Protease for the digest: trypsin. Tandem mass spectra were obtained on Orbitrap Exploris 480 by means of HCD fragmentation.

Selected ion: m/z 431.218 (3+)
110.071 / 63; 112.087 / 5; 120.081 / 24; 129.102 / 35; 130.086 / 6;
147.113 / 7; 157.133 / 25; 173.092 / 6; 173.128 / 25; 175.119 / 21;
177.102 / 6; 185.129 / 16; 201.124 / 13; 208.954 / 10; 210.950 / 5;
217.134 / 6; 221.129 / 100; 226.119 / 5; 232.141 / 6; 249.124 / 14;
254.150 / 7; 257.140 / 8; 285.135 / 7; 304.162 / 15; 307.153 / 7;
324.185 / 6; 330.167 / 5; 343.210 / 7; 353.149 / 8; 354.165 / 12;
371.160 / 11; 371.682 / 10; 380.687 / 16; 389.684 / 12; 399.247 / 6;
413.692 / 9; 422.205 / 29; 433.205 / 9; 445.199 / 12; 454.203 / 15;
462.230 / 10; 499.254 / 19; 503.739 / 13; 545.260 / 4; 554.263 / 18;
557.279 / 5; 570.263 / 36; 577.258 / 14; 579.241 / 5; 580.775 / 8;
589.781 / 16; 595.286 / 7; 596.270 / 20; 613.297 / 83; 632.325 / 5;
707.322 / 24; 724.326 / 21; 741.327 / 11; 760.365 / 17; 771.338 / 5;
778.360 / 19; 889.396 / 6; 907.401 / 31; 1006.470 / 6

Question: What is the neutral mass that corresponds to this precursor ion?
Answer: Multiplying (m/z − 1.00728) by 3 gives a neutral mass of 1290.632 Da.

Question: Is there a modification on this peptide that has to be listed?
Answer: Yes, the peptide carries deamidation on Q9.

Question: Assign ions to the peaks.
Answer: 175.119 y1; 304.162 y2; 433.205 y3; 570.263 y4; 707.322 y5; 354.165 y5^2+; 778.360 y6; 389.684 y6^2+; 907.401 y7; 454.203 y7^2+; 1006.470 y8; 503.739 y8^2+; 554.263 y9^2+; 589.781 y10^2+; 185.129 b2; 889.396 y7-H2O; 445.199 y7-H2O^2+; 545.260 y9-H2O^2+; 580.775 y10-H2O^2+; 157.133 a2; 330.167 internal-TVE; 110.071 immonium H; 112.087 immonium R-NH3

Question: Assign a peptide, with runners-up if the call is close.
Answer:
1. IATVEAHHQ[Deamidated]ER, 0.99